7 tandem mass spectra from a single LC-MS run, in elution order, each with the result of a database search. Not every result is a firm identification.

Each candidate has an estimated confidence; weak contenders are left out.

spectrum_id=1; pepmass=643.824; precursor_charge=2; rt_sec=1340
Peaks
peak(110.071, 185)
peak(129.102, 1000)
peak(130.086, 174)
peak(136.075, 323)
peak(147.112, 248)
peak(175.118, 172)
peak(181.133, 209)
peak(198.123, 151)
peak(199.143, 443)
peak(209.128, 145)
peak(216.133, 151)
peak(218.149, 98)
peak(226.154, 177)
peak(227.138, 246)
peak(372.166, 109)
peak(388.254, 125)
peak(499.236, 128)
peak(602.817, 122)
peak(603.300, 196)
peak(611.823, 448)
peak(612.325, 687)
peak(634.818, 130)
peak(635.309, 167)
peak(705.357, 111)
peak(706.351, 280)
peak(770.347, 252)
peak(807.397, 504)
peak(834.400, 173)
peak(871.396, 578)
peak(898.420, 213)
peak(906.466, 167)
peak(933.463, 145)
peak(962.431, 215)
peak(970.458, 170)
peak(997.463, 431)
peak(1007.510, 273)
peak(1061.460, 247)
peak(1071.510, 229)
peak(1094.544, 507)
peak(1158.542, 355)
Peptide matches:
* KSTVTGVEM[Dioxidation]FR (85%)
* something else (15%)
Chemical formula: C54H91N15O19S; Bond coverage: 6 of 10
Peaks accounted for: 175.118 = y1; 198.123 = b2-H2O; 216.133 = b2; 634.818 = precursor-H2O 2+; 635.309 = precursor-NH3 2+; 770.347 = y6; 871.396 = y7; 970.458 = y8; 1071.510 = y9; 1158.542 = y10

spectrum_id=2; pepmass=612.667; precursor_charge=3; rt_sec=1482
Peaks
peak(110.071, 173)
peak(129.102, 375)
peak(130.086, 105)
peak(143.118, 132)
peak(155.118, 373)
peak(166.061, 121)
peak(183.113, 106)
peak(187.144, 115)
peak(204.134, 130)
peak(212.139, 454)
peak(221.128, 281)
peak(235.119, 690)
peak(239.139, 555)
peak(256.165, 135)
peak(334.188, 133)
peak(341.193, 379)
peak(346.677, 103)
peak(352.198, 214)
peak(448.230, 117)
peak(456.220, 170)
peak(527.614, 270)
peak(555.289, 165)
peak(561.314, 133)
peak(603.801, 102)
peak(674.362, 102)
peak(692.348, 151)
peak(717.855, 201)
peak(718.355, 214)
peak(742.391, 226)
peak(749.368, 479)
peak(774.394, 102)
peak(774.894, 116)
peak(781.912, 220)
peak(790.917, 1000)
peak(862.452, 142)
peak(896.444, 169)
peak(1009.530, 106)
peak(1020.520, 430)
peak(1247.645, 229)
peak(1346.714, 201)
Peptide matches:
* [Delta:H(2)C(2)]-TKPHVNIGTIGHVDHGK (45%)
* something else (55%)
Peaks accounted for: 110.071 = imm(H); 129.102 = y1-H2O; 130.086 = y1-NH3; 204.134 = y2; 235.119 = int(PH); 239.139 = b2-NH3; 256.165 = b2; 334.188 = int(PHV); 341.193 = y3; 346.677 = y6 2+; 352.198 = b6 2+; 448.230 = int(PHVN); 456.220 = y4; 527.614 = y15 3+; 555.289 = y5; 561.314 = int(PHVNI); 692.348 = y6; 742.391 = y14 2+; 749.368 = y7; 781.912 = y15-H2O 2+; 790.917 = y15 2+; 862.452 = y8; 1020.520 = y10; 1247.645 = y12; 1346.714 = y13

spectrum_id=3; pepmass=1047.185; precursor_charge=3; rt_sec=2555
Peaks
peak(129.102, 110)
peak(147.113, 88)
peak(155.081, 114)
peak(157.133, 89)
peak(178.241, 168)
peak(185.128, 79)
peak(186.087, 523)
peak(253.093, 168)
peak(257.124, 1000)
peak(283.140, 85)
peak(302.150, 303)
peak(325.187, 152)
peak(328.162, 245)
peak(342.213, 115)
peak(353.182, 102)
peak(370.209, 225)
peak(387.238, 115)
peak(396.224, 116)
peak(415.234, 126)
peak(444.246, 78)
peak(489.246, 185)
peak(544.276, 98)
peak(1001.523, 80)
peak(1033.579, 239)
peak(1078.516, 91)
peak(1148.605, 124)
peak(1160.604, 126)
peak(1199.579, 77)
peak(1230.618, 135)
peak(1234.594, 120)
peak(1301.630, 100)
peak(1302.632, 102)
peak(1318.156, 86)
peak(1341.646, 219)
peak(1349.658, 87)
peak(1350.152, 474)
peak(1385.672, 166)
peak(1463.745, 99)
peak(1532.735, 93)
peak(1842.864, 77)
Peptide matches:
* ANAIAPGFIETAM[Oxidation]TQQLSDDIRKEW[Dioxidation]ASK (30%)
* something else (70%)
Peaks accounted for: 129.102 = y1-H2O; 147.113 = y1; 155.081 = int(PG); 157.133 = int(AI-CO); 185.128 = int(AI); 186.087 = b2; 257.124 = b3; 302.150 = int(PGF); 342.213 = a4; 353.182 = b4-NH3; 370.209 = b4; 415.234 = int(PGFI); 544.276 = int(PGFIE); 1078.516 = y18 2+; 1199.579 = y20 2+; 1301.630 = y22 2+; 1318.156 = y23-CH4SO 2+; 1341.646 = y23-NH3 2+; 1350.152 = y23 2+; 1385.672 = y24 2+; 1532.735 = b15

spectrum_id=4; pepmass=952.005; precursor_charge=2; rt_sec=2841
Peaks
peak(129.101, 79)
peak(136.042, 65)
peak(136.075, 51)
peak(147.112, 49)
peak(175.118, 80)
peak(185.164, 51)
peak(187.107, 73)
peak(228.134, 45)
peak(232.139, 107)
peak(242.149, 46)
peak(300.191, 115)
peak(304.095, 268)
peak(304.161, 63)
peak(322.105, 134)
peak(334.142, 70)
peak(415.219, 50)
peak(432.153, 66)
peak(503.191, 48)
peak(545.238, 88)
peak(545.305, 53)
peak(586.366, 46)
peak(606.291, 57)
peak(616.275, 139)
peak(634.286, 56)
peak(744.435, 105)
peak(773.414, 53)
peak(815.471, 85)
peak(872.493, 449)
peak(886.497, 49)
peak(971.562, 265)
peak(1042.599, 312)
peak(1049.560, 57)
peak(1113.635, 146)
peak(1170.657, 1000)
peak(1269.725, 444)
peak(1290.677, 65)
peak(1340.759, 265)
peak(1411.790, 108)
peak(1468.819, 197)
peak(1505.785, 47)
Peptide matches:
* GTM[Dioxidation]IGAAVGAAVGAGTGALIGR (85%)
* something else (15%)
Chemical formula: C79H139N25O27S; Bond coverage: 15 of 21
Peaks accounted for: 175.118 = y1; 228.134 = int(AVG); 232.139 = y2; 242.149 = int(IGA); 304.095 = b3-H2O; 322.105 = b3; 334.142 = int(M[Dioxidation]IG); 545.238 = b6-H2O; 586.366 = y6; 606.291 = a7; 616.275 = b7-H2O; 634.286 = b7; 744.435 = y8; 815.471 = y9; 872.493 = y10; 971.562 = y11; 1042.599 = y12; 1113.635 = y13; 1170.657 = y14; 1269.725 = y15; 1340.759 = y16; 1411.790 = y17; 1468.819 = y18

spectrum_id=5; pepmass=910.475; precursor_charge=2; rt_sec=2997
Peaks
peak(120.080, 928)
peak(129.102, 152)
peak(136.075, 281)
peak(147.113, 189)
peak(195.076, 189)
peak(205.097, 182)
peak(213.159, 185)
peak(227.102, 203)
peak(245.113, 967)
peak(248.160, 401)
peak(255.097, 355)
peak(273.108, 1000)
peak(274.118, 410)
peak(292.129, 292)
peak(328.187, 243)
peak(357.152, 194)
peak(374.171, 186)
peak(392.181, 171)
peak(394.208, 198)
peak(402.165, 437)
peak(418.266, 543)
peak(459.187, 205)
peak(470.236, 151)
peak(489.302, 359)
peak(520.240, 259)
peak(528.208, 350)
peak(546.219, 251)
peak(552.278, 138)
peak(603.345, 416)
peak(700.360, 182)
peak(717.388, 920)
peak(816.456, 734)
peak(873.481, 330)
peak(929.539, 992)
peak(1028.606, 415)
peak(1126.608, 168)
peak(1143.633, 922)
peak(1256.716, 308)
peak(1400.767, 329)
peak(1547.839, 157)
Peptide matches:
* E[Methyl]EFGSIDVLVNNAGITK (45%)
* EE[Methyl]FGSIDVLVNNAGITK (45%)
The site of the modification is ambiguous.
Peaks accounted for, assuming the first: 120.080 = imm(F); 129.102 = y1-H2O; 147.113 = y1; 205.097 = int(FG); 213.159 = int(VL); 245.113 = a2; 248.160 = y2; 255.097 = b2-H2O; 273.108 = b2; 274.118 = int(FGS-H2O); 292.129 = int(FGS); 328.187 = int(IDV); 357.152 = int(NNAG); 392.181 = a3; 402.165 = b3-H2O; 418.266 = y4; 459.187 = b4-H2O; 489.302 = y5; 546.219 = b5-H2O; 603.345 = y6; 700.360 = y7-NH3; 717.388 = y7; 816.456 = y8; 929.539 = y9; 1028.606 = y10; 1126.608 = y11-NH3; 1143.633 = y11; 1256.716 = y12; 1400.767 = y14; 1547.839 = y15

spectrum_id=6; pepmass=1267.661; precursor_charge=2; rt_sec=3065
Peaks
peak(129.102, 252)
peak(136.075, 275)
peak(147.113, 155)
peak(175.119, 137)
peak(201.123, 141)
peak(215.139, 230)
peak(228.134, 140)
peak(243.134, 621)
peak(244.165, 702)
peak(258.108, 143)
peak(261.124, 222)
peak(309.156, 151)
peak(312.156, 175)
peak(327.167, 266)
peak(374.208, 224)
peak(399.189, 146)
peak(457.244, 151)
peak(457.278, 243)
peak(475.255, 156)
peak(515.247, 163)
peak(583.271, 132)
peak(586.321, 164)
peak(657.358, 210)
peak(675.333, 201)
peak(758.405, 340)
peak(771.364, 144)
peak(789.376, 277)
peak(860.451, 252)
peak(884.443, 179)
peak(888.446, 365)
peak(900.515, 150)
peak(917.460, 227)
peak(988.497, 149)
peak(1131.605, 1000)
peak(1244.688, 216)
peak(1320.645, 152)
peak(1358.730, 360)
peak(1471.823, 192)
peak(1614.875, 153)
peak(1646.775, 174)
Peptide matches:
* IELSSTTSTE[Methyl]INLPYITAEGGVPK (90%)
Chemical formula: C112H184N26O40; Bond coverage: 12 of 23
Peaks accounted for: 129.102 = y1-H2O; 136.075 = imm(Y); 147.113 = y1; 201.123 = int(LS); 215.139 = a2; 228.134 = int(IN); 243.134 = b2; 244.165 = y2; 258.108 = int(AEG); 261.124 = int(PY); 374.208 = int(LPY); 457.278 = y5; 475.255 = int(PYIT); 586.321 = y6; 657.358 = y7; 675.333 = int(PYITAE); 758.405 = y8; 1131.605 = y11; 1244.688 = y12; 1358.730 = y13; 1471.823 = y14; 1614.875 = y15

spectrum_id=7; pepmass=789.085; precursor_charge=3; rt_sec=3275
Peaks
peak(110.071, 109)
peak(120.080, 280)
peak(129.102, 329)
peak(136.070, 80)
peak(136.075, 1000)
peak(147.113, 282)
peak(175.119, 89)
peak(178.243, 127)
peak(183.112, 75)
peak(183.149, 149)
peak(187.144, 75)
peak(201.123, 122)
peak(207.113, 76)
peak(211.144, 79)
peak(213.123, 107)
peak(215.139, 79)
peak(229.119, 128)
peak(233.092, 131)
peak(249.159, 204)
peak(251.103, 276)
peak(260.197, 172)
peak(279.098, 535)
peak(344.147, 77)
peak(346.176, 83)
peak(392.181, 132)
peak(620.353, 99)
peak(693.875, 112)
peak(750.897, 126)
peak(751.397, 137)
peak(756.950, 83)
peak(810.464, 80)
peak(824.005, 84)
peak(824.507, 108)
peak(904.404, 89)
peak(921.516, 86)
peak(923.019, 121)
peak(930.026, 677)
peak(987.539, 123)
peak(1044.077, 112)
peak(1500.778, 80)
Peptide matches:
* YDLDPE[Methyl]ILRPYFELNNVIK (15%)
* YDLDPEILRPYFE[Methyl]LNNVIK (15%)
* something else (70%)
The site of the modification is ambiguous.
Peaks accounted for, assuming the first: 120.080 = imm(F); 129.102 = y1-H2O; 136.075 = imm(Y); 147.113 = y1; 201.123 = int(DL-CO); 229.119 = int(DL); 251.103 = a2; 260.197 = y2; 279.098 = b2; 344.147 = int(DLD); 392.181 = b3; 921.516 = y15-NH3 2+; 930.026 = y15 2+; 987.539 = y16 2+; 1044.077 = y17 2+

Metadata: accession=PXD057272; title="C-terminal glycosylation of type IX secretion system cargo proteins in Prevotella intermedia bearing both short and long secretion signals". The sample is from Prevotella intermedia ATCC 25611 = DSM 20706. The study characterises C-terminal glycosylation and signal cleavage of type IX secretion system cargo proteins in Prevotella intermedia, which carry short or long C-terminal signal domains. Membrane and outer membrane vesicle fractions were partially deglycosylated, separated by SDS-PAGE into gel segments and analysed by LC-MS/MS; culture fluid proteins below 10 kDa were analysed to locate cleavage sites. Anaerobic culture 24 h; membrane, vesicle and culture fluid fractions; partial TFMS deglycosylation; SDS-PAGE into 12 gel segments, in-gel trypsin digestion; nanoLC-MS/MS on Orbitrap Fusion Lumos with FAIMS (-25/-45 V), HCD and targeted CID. Experimental condition: strain: ATCC 25611; medium: brain-heart infusion and tryptic soy broth with hemin, vitamin K and cysteine; time: 24 h growth. Proteolysis: trypsin. Spectra were acquired on Orbitrap Fusion Lumos.